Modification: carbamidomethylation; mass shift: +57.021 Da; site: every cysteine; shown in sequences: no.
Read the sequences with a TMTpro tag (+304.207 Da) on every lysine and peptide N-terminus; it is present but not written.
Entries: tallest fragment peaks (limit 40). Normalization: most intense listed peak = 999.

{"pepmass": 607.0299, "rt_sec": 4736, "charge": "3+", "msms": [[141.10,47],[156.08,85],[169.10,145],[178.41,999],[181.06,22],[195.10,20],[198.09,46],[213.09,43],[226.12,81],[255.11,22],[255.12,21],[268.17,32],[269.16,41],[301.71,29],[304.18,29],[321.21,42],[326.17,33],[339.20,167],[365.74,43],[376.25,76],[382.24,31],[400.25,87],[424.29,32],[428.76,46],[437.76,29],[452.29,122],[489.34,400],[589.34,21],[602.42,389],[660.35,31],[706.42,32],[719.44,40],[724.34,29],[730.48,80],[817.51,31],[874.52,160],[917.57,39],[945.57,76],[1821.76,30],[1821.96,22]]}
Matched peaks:
- y1, 156.08
- y2, 269.16
- y3, 382.24
- y5^2, 304.18
- y6, 706.42
- y8^2, 437.76
- b1, 376.25
- b2, 489.34
- b3, 602.42
- b4, 730.48
- b5, 817.51
- b7, 945.57
- a7, 917.57
- internal GAP, 226.12
- internal PAV, 268.17
- internal PQL, 339.20
- internal PQLL, 452.29
Peptide: ALLQSGAPAVPQLLH
Confidence: almost certain
Next best: nothing close
Modifications: only the fixed ones
Calculated monoisotopic mass: 1818.0688 Da
Share of listed intensity explained: 46%
Cleavages seen: 11 of 14
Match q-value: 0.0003
Protein match: Nuclear factor NF-kappa-B p100 subunit (NFKB2, Q00653)
Neutral mass: 1818.068 Da
Termini: one end was not made by the enzyme
Stretches of unproven order: G6-A7, P8-A9, P11-Q12

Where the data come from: The sample derives from Homo sapiens. Sample details: strain: HCT116; material: cell lysate; extract: soluble fraction after 48-58 °C heat gradient; multiplexed treatments: water control, O-acetyl-ADP-ribose, ADP-ribose, nicotinamide, NAD, AMP (1 mM each). enzyme=trypsin. The fragmentation method was HCD, and the measurements were made on Orbitrap Fusion Lumos.